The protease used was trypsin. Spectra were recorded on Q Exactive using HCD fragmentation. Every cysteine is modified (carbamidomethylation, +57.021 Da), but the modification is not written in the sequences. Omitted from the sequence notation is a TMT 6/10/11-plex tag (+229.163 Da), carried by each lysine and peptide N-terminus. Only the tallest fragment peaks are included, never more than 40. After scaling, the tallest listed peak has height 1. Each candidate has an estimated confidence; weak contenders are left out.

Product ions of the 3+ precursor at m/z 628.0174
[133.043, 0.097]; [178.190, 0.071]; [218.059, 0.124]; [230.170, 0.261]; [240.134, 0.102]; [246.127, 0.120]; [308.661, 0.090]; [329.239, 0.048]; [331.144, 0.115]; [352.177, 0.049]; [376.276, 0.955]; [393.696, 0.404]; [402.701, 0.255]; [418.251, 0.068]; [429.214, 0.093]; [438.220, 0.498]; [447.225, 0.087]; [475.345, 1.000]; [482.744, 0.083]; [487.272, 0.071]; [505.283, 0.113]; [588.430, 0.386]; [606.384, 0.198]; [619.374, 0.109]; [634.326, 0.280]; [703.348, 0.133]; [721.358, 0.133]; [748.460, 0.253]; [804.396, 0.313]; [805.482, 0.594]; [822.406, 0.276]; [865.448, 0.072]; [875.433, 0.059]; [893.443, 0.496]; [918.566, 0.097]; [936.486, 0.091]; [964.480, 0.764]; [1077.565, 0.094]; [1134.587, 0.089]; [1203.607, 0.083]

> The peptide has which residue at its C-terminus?
Lysine, written K.

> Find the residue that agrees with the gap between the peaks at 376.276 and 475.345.
Taking the difference yields 99.069, in agreement with valine (V), residue mass 99.068.

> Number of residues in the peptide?
Residues: 14.

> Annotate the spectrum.
133.043  Imm-C(cam)
218.059  int GC
230.170  cleaved tag
331.144  int LGC
376.276  y1+
418.251  b2+
475.345  y2+
487.272  b3-H2O+
505.283  b3+
588.430  y3+
634.326  b4+
703.348  b5-H2O+
721.358  b5+
748.460  y4+
804.396  b6-H2O+
805.482  y5+
822.406  b6+
865.448  a7+
875.433  b7-H2O+
893.443  b7+
918.566  y6+
936.486  a8+
964.480  b8+
1077.565  b9+
1134.587  b10+

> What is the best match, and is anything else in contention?
STSESTAALGCLVK
Chance of being right: 99%